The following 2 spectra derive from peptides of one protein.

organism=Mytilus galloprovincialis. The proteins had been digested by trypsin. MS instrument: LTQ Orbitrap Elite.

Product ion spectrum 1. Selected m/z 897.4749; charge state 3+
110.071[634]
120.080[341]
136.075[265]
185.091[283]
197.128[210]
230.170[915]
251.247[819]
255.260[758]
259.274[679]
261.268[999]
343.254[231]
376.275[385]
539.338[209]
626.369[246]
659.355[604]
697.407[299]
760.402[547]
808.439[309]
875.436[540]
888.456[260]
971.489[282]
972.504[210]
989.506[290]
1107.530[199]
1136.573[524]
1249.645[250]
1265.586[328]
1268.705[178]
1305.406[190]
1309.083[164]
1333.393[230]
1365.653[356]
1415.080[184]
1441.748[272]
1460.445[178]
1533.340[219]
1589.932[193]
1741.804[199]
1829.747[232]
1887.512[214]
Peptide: (+229.16)-LGGSN(+0.98)TQTFLPSISTMQASYK(+229.16)
Reliability: 95%
Peaks accounted for: {"230.170": "cleaved tag", "659.355": "b5", "760.402": "b6", "1136.573": "b9", "376.275": "y1", "120.080": "imm(F)", "808.439": "y5-NH3", "697.407": "y4", "989.506": "b8", "971.489": "b8-H2O", "1441.748": "y11", "136.075": "imm(Y)", "888.456": "b7", "1249.645": "b10", "626.369": "y3", "343.254": "b1", "539.338": "y2"}

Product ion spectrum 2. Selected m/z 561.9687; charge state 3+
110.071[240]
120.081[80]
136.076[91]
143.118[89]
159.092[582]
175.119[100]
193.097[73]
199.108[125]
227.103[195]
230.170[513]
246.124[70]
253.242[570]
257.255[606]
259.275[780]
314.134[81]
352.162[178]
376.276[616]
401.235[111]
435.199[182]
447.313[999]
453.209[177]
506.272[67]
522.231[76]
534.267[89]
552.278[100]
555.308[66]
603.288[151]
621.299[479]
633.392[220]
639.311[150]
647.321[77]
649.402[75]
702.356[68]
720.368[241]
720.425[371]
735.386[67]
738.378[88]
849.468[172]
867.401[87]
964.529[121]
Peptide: VDHTVSVPESWAK(+229.16)
Reliability: 99%
Peaks accounted for: {"447.313": "y2", "376.276": "y1", "159.092": "imm(W)", "230.170": "cleaved tag", "621.299": "b6-H2O", "720.425": "y4", "720.368": "b7-H2O", "110.071": "imm(H)", "633.392": "y3", "227.103": "int PE", "435.199": "b4-H2O", "352.162": "b3", "453.209": "b4", "849.468": "y5", "639.311": "b6", "199.108": "int PE-CO", "552.278": "b5", "534.267": "b5-H2O", "738.378": "b7", "314.134": "int PES"}

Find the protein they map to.
Tektin (MGAL_10B026084, A0A8B6GHQ1).

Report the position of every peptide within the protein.
LGGSNTQTFLPSISTMQASYK (52-72), VDHTVSVPESWAK (342-354).

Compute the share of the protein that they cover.
34 of 541 residues; coverage 6%.